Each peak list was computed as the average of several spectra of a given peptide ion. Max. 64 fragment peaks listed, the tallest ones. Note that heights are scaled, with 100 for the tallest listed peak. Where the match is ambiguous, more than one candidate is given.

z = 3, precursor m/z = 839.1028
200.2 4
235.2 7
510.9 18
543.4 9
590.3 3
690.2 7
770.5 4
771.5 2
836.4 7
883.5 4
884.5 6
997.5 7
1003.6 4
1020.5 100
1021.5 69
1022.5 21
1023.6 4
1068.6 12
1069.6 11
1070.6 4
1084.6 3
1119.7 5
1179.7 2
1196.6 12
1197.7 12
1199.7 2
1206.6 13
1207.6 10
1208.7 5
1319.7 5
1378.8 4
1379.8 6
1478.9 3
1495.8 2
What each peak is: 1020.5 is y9, 1021.5 is y9 13C, 510.9 is y9²⁺, 1206.6 is y11, 1068.6 is b10, 1196.6 is b11, 1207.6 is y11 13C, 997.5 is b9, 235.2 is a2, 1319.7 is y12, 1119.7 is y10, 1378.8 is b13-H2O, 770.5 is b7, 883.5 is b8, 1003.6 is y9-NH3, 1495.8 is b14, 1199.7 is y22-H2O²⁺, 771.5 is b7 13C, 1179.7 is b11-NH3
Peptide call: VYLAHEGINAQISVPASNVETFR
Confidence in the match: 0.90
Elemental formula: C112H175N31O35
Share of listed intensity explained: 73%
Cleavages seen: 8 of 22
Protein's organism: Escherichia coli
Stretches of unproven order: V1-G7, P15-R23

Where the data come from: The origin of the sample is Escherichia coli. The fragmentation method was HCD. Expect fragment mass errors of up to 0.5 m/z.